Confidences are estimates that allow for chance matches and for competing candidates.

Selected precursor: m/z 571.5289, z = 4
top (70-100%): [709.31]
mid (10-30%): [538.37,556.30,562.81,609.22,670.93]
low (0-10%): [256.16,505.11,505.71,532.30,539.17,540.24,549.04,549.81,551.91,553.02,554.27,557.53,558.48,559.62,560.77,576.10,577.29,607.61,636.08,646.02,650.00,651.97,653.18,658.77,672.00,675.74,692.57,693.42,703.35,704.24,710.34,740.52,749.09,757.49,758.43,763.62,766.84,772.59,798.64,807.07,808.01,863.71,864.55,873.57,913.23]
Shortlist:
- GTDGQVLVYHDMLNYGVEHK(+8) - 99%
Molecular formula: C94[13C]6H151N25[15N]2O32S
Calculated mass: 2282.0881 Da
Precursor mass error: -0.7 ppm
Intensity explained: 58%
Backbone bonds with an ion: 6 of 19
Protein match: 3-methyl-2-oxobutanoate hydroxymethyltransferase (panB, A6QK86)
Protein positions: 205-224
Taxon: Staphylococcus aureus
Measured neutral mass: 2282.086 Da
Residues whose order the peaks leave open: G1-T2, G4-Q5, Y9-K20
Peak labels:
ion	m/z
y18+++	709.31
y17+++	670.93
y15+++	609.22
y13+++	538.37
y13++	807.07
y12++	757.49
y14++	863.71
y15++	913.23
b6-H2O+	540.24

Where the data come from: organism=Staphylococcus aureus subsp. aureus str. Newman. Digestion protease: trypsin. MS/MS fragmentation: CID. Fragment tolerance: 0.5 m/z.